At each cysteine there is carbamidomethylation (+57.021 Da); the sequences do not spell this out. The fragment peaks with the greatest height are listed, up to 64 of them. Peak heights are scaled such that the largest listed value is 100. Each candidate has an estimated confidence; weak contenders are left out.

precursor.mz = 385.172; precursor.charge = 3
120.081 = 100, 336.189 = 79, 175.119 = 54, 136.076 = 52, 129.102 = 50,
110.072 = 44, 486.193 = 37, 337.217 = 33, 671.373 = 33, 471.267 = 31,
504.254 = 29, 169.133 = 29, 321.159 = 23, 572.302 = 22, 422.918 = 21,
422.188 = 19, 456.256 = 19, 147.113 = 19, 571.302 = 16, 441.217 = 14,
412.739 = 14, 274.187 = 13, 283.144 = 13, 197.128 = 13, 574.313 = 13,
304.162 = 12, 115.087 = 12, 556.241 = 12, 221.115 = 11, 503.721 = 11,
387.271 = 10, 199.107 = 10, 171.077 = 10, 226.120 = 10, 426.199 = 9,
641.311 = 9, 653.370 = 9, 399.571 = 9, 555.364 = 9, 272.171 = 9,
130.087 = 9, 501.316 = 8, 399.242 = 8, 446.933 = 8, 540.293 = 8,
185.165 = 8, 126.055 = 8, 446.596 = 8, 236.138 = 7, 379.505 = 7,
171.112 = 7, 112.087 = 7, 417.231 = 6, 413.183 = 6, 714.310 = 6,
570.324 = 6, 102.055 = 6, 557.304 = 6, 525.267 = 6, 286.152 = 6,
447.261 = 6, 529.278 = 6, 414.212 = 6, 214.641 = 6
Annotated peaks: 175.119 (y1 +R) | 504.254 (y4 +SQN) | 641.311 (y5 +H) | 321.159 (y5^2) | 422.188 (y7^2 +SD) | 503.721 (y8^2 +Y) | 413.183 (y7-H2O^2) | 283.144 (a2) | 110.072 (imm(H)) | 112.087 (imm(R-NH3)) | 120.081 (imm(F)) | 136.076 (imm(Y))
Ranked matches:
* FYSDHSQNR	99%
PTMs: none | Molecular formula: C49H68N16O17 | Bonds covered: 5 of 8 | Protein match: CUB and sushi domain-containing protein 1 (Csmd1, Q923L3) | Protein positions: 2064-2072

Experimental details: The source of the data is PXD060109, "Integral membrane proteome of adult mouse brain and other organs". Species of origin: Mus musculus. Conditions of this sample: genotype: wild type; material: forebrain; extract: integral membrane fraction (carbonate-extracted); time: adult. Digestion was done with trypsin.